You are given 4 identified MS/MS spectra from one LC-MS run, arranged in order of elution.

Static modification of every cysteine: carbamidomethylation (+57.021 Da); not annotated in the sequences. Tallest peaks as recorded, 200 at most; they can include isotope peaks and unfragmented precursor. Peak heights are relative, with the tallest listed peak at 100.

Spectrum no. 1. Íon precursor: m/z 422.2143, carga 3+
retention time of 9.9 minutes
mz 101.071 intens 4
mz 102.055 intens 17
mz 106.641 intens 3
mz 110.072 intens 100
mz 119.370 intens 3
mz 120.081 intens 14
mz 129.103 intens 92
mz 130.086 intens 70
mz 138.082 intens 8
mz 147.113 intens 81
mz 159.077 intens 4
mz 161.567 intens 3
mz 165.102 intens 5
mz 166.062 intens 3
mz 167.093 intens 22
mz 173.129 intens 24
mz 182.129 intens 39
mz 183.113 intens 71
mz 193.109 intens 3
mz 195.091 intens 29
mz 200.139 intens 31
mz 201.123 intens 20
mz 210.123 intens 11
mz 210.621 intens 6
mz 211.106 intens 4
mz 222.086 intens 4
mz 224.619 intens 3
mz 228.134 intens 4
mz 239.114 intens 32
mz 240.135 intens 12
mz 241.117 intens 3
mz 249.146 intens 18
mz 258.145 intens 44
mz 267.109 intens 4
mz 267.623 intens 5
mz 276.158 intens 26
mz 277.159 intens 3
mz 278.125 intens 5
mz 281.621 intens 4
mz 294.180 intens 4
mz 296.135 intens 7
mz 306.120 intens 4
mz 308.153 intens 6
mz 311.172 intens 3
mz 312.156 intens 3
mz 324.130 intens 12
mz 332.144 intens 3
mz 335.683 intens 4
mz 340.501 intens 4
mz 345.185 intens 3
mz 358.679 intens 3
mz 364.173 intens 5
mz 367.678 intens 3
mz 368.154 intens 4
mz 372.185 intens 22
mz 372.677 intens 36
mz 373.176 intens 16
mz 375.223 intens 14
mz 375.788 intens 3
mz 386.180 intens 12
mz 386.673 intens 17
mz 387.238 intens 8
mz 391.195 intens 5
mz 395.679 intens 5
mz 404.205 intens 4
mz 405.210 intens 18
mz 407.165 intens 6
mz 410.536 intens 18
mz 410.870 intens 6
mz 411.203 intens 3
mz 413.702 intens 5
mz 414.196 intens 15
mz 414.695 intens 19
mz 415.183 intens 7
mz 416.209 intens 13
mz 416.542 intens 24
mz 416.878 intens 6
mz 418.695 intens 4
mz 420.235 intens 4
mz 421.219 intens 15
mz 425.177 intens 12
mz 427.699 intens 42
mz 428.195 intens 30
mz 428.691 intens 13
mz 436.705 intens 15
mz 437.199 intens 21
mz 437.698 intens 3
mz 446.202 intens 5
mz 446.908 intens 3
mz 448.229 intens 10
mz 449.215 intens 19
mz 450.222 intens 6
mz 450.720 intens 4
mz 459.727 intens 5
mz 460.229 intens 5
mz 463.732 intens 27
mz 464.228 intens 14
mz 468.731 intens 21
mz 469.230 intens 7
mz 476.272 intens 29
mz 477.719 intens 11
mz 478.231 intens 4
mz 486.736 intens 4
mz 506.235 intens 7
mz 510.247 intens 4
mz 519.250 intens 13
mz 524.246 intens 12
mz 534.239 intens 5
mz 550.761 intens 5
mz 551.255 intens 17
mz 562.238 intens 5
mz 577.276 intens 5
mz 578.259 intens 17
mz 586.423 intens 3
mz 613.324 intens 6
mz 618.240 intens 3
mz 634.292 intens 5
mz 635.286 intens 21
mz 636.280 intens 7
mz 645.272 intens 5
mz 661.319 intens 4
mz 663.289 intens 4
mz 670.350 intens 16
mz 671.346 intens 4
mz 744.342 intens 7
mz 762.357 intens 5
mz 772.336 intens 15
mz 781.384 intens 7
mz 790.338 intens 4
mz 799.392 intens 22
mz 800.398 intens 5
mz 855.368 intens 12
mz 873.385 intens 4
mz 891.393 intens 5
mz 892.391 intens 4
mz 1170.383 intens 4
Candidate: QVTHEGHTVEK (firm)
Chemical formula: C53H85N17O19 | Precursor error: +0.2 ppm | Residues whose order the peaks leave open: Q1-V2
Interpreted peaks:
y1: 147.113
y2: 276.158
y3: 375.223
y4: 476.272
y5: 613.324
y6: 670.350
y6 2+: 335.683
y7: 799.392
y8 2+: 468.731
y9 2+: 519.250
b2: 228.134
y1-H2O: 129.103
y1-NH3: 130.086
y2-H2O: 258.145
y7-H2O: 781.384
y7-H2O 2+: 391.195
y8-H2O 2+: 459.727
y9-H2O 2+: 510.247
b2-H2O: 210.123
b2-NH3: 211.106
b3-H2O: 311.172
b3-NH3: 312.156
b4-H2O: 448.229
b4-NH3: 449.215
b4-H2O 2+: 224.619
b5-H2O: 577.276
b5-NH3: 578.259
b6-H2O: 634.292
b6-NH3: 635.286
b7-NH3: 772.336
b7-H2O 2+: 386.180
b7-NH3 2+: 386.673
b8-NH3: 873.385
b8-H2O 2+: 436.705
b8-NH3 2+: 437.199
b9-NH3 2+: 486.736
b10-H2O 2+: 550.761
b10-NH3 2+: 551.255
a1: 101.071
a2: 200.139
precursor-H2O 3+: 416.209
precursor-NH3 3+: 416.542
VT-CO internal: 173.129
VT-H2O internal: 183.113
VT internal: 201.123
TH internal: 239.114
HE internal: 267.109
GHT-H2O internal: 278.125
GHT internal: 296.135
HEG-H2O internal: 306.120
HEG internal: 324.130
THE internal: 368.154
THEG internal: 425.177
imm E: 102.055
imm H: 110.072
y2 13C: 277.159
precursor-NH3 3+ 13C: 416.878
b8-NH3 2+ 13C: 437.698
b4-NH3 13C: 450.222
y8-H2O 2+ 13C: 460.229
y8 2+ 13C: 469.230
y7 13C: 800.398

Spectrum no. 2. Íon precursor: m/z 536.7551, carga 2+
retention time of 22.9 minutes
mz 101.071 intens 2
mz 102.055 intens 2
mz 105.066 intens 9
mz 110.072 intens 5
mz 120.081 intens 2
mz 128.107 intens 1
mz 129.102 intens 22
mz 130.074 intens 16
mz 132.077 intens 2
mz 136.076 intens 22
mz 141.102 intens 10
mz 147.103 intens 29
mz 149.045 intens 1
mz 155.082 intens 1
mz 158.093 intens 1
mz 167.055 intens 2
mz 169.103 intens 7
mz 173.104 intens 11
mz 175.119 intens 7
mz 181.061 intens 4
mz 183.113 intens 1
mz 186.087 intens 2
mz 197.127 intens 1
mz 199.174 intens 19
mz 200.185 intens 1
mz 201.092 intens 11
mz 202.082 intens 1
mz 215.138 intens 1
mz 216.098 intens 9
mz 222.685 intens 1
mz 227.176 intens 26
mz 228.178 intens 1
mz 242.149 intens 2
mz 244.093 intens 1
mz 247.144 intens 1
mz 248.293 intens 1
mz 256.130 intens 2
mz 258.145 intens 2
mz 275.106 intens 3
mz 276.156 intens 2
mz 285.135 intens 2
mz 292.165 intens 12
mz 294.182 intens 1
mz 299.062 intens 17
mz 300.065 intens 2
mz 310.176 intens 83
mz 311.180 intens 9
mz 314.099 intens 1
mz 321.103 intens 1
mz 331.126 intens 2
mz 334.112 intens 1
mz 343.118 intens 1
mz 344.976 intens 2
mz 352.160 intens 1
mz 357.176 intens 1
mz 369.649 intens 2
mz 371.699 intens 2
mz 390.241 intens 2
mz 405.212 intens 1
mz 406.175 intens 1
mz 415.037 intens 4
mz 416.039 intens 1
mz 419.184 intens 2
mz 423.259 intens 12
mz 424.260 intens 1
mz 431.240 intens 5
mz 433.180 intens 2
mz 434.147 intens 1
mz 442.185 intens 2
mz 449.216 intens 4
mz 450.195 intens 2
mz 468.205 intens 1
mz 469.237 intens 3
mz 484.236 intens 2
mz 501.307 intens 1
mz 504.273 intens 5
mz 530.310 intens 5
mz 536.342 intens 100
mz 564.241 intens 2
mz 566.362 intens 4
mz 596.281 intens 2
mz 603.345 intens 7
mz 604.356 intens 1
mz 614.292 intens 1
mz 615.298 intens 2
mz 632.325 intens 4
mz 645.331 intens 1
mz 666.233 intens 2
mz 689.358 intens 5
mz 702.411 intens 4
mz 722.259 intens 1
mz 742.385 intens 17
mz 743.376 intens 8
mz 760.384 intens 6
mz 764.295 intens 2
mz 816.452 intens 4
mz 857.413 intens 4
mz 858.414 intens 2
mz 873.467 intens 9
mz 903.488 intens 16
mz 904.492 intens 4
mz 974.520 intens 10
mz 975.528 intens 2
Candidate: SQDPDVHFK (good)
Chemical formula: C47H69N13O16 | Precursor error: -2.7 ppm | Residues whose order the peaks leave open: S1-Q2, F8-K9
Interpreted peaks:
y2: 294.182
y3: 431.240
y4: 530.310
y5: 645.331
y6: 742.385
y6 2+: 371.699
y7: 857.413
b2: 216.098
b3: 331.126
y1-H2O: 129.102
y8-H2O 2+: 484.236
b3-NH3: 314.099
imm Q: 101.071
imm H: 110.072
imm F: 120.081
y7 13C: 858.414

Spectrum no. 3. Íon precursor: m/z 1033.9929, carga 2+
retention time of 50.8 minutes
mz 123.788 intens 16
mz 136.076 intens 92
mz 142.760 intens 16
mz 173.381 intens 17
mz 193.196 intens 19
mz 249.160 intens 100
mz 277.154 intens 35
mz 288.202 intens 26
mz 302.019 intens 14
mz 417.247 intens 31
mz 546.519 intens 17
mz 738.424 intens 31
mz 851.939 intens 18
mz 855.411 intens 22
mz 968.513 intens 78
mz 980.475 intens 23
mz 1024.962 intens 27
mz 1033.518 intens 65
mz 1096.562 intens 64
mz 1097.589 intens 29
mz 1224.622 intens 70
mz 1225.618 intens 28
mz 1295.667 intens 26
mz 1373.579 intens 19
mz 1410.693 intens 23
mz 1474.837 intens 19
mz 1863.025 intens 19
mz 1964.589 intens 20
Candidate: YLYTDDAQQTEAHLEIR isolated at M+1 (firm)
Chemical formula: C90H136N24O32 | Residues whose order the peaks leave open: Y1-L2, Y3-D5, T10-E11, A12-L14, I16-R17
Interpreted peaks:
y2: 288.202
y3: 417.247
y6: 738.424
y8: 968.513
y9: 1096.562
y10: 1224.622
y11: 1295.667
y12: 1410.693
b2: 277.154
a2: 249.160
imm Y: 136.076
y10 13C: 1225.618

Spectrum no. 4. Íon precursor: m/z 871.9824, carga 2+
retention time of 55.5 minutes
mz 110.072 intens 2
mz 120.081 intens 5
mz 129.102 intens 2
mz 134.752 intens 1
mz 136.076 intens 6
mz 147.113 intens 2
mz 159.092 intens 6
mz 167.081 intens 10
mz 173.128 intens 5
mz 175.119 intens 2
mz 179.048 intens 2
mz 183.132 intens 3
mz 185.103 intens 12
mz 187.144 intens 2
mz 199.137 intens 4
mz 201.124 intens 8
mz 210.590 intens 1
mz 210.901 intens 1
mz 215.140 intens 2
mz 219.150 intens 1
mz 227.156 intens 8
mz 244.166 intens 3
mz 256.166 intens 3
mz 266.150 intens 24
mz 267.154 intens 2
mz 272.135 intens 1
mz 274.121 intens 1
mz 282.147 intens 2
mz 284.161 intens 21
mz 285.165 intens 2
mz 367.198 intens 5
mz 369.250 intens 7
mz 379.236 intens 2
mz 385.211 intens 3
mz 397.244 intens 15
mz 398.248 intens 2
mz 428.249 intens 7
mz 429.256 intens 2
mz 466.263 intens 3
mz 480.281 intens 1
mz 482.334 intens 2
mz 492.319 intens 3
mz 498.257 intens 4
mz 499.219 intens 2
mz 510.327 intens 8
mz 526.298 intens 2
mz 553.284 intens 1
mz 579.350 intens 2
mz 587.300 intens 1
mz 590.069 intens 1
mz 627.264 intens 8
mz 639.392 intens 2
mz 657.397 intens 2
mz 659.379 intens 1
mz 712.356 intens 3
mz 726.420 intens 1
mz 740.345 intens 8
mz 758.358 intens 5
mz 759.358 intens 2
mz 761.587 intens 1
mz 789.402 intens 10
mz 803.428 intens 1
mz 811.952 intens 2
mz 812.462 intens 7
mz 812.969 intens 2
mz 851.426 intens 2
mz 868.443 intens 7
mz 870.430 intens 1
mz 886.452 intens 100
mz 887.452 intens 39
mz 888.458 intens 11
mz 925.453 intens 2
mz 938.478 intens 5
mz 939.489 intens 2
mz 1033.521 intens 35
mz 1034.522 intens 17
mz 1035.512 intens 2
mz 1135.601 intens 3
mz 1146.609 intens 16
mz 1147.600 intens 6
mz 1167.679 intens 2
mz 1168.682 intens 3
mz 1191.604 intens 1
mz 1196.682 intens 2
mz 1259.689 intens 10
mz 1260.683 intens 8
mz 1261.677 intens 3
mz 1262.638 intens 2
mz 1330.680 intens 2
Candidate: VTPSVILFPPSSEELK (firm)
Chemical formula: C81H131N17O25 | Precursor error: +0.0 ppm | Residues whose order the peaks leave open: V1-T2, P3-S4, P10-L15
Interpreted peaks:
y1: 147.113
y7: 789.402
y8: 886.452
y9: 1033.521
y10: 1146.609
y11: 1259.689
b2: 201.124
b4: 385.211
y1-H2O: 129.102
y5-H2O: 587.300
y8-H2O: 868.443
b4-H2O: 367.198
b5-H2O: 466.263
b6-H2O: 579.350
a2: 173.128
PSV-H2O internal: 266.150
PPS internal: 282.147
PSV internal: 284.161
PSVI internal: 397.244
PSVIL internal: 510.327
PPSSEE internal: 627.264
PSVILF internal: 657.397
imm F: 120.081
PSV-H2O internal 13C: 267.154
PSV internal 13C: 285.165
PSVI internal 13C: 398.248
y8 13C: 887.452
y8 13C2: 888.458
y9 13C: 1034.522
y11 13C: 1260.683
y11 13C2: 1261.677

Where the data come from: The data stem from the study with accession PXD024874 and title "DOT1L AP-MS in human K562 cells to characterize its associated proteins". The analysed material came from Homo sapiens. Experimental condition: strain: K562; material: nuclear extract; extract: co-immunoprecipitation. Peptides were produced with trypsin as the protease. The peptides were measured on Q Exactive.